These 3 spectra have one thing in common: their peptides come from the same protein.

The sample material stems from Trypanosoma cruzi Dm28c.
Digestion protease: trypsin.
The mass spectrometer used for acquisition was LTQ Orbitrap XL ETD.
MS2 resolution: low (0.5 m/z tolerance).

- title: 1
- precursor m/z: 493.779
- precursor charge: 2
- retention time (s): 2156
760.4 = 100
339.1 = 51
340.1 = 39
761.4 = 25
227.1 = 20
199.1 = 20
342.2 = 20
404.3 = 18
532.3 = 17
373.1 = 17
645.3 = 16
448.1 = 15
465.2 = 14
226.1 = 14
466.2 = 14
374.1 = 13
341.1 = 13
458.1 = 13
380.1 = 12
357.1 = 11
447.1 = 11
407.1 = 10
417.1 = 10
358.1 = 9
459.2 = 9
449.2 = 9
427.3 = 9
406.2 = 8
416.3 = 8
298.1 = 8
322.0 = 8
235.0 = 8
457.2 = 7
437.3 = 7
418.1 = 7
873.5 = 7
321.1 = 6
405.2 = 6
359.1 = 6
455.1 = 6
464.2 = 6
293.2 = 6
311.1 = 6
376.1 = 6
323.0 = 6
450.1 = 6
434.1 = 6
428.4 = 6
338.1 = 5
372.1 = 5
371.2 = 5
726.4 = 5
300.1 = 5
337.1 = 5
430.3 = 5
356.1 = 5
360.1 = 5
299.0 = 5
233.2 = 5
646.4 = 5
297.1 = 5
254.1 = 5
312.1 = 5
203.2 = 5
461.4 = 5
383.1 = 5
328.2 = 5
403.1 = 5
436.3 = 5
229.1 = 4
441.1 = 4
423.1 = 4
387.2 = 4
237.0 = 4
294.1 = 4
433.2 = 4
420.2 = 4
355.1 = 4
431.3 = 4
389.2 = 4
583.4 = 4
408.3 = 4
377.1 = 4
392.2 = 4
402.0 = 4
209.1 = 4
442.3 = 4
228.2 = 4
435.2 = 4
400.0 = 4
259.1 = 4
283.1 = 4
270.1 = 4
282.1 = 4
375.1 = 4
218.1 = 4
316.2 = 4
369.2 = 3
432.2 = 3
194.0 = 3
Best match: LLDIQGEAK
Confidence: 0.99
Other possibilities: n/a
Labelled peaks: y2 (218.1), y4 (404.3), y5 (532.3), y6 (645.3), y7 (760.4), y8 (873.5), b2 (227.1), b3 (342.2), b5 (583.4), b2-H2O (209.1), a2 (199.1), a4 (427.3), y4 13C (405.2), y6 13C (646.4), y7 13C (761.4)

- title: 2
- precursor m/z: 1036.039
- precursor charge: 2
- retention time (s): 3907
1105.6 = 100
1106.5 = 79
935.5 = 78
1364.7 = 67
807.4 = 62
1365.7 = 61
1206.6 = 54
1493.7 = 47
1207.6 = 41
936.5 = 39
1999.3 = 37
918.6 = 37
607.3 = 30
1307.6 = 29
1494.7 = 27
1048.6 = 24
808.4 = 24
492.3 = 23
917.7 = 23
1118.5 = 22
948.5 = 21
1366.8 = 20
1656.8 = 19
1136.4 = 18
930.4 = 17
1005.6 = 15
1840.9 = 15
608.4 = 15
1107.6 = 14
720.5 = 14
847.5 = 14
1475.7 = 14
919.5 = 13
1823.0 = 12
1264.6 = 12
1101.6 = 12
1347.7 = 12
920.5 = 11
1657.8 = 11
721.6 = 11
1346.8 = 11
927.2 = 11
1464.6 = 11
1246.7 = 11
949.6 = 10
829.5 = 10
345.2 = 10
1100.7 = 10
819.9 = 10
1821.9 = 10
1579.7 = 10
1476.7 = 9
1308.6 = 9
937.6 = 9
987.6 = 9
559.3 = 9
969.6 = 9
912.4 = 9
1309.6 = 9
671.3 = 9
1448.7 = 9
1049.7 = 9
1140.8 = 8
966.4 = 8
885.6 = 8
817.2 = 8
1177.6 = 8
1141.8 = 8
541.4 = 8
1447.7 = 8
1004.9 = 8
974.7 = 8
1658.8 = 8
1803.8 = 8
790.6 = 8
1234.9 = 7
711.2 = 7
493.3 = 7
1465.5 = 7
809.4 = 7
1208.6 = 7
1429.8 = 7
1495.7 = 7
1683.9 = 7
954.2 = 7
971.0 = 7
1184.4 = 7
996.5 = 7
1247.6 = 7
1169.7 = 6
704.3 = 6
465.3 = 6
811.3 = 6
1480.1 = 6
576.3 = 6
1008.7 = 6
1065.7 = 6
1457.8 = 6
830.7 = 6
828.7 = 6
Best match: ISTLYEGTTGIQSLDFIGR
Confidence: 0.99
Other possibilities: n/a
Labelled peaks: y3 (345.2), y4 (492.3), y5 (607.3), y6 (720.5), y7 (807.4), y8 (935.5), y9 (1048.6), y10 (1105.6), y11 (1206.6), y12 (1307.6), y13 (1364.7), y14 (1493.7), y15 (1656.8), y16 2+ (885.6), b9 (966.4), b11 (1136.4), b12 (1264.6), b14 (1464.6), b15 (1579.7), y13-H2O (1346.8), y13-NH3 (1347.7), y14-H2O (1475.7), y15-H2O 2+ (819.9), b8-H2O (847.5), b9-H2O (948.5), b11-H2O (1118.5), b12-H2O (1246.7), b14-NH3 (1447.7), b17-H2O (1821.9), b17-NH3 (1823.0), y4 13C (493.3), y5 13C (608.4), y7 13C (808.4), y8 13C (936.5), b9-H2O 13C (949.6), y9 13C (1049.7), y10 13C (1106.5), y11 13C (1207.6), y12 13C (1308.6), y13 13C (1365.7), b14-NH3 13C (1448.7), b14 13C (1465.5), y14 13C (1494.7), y15 13C (1657.8)

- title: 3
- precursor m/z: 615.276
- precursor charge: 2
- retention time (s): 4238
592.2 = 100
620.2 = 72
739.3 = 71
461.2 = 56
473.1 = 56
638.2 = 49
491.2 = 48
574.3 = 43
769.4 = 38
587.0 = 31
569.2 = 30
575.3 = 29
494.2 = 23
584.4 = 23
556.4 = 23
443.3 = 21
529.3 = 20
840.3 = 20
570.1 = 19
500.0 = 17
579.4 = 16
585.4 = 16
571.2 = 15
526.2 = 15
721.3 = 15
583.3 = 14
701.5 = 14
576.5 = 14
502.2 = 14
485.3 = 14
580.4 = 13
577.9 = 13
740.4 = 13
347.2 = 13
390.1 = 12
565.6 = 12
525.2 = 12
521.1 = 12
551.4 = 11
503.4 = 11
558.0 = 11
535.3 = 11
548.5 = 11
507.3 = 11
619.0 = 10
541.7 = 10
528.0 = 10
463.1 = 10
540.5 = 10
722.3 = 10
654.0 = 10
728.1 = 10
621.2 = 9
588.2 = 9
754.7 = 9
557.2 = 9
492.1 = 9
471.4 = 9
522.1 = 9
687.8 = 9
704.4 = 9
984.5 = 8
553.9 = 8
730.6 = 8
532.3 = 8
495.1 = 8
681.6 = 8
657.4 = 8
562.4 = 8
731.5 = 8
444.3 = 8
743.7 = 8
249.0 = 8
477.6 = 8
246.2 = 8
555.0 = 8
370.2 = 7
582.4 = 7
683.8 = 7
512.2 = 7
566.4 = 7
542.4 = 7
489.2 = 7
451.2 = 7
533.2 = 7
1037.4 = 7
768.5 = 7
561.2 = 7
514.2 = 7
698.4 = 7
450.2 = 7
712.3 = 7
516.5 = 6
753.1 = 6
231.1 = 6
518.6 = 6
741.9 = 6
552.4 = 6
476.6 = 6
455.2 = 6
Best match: [Gln->pyro-Glu]-QMFTFMNTAR
Confidence: 0.99
Other possibilities: n/a
Labelled peaks: y2 (246.2), y3 (347.2), y4 (461.2), y5 (592.2), y6 (739.3), y6 2+ (370.2), y7 (840.3), y8 2+ (494.2), b3 (390.1), b4 (491.2), b5 (638.2), b6 (769.4), y6-H2O (721.3), b4-H2O (473.1), b5-H2O (620.2), b9-H2O (1037.4), a4 (463.1), b4 13C (492.1), y6 13C (740.4)

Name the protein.
Acyl-CoA dehydrogenase (TCDM_06407, V5DCV2).

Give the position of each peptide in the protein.
QMFTFMNTAR (311-320), LLDIQGEAK (394-402), ISTLYEGTTGIQSLDFIGR (460-478).

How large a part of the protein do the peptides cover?
Out of 624 residues, 38; that is 6%.